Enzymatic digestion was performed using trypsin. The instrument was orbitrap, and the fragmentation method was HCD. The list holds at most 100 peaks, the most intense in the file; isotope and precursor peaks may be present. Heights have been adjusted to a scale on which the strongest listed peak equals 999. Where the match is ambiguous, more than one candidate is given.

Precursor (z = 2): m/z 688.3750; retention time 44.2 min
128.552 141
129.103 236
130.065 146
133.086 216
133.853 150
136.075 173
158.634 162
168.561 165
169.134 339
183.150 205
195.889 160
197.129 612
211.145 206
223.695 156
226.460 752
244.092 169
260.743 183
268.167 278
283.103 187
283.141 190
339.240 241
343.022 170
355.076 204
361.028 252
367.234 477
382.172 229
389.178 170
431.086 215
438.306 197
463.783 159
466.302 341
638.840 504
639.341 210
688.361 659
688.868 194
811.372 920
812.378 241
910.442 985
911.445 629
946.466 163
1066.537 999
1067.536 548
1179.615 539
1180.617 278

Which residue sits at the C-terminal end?
Residue: arginine (R).

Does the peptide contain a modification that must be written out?
Modifications to report: none.

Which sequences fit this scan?
VPLGVVGMVYEGR
Confidence: firm

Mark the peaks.
1066.537 [y10], 910.442 [y8], 811.372 [y7], 911.445 [y8 isotope], 197.129 [b2], 1067.536 [y10 isotope], 1179.615 [y11], 638.840 [y12 2+], 367.234 [b4], 466.302 [b5], 169.134 [a2], 1180.617 [y11 isotope], 268.167 [internal-PLG], 339.240 [a4], 812.378 [y7 isotope], 639.341 [y12 2+ isotope], 211.145 [internal-PL], 183.150 [internal-PL-CO], 438.306 [a5], 136.075 [Y immonium]

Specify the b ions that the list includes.
b2, b4 and b5.

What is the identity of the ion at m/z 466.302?
m/z 466.302 is labelled b5, which refers to the first 5 residues (VPLGV), charge 1+.

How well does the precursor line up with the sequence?
The error is +1.8 ppm, given a calculated m/z of 688.3738.

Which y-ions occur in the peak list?
y7, y8, y10, y11 and y12.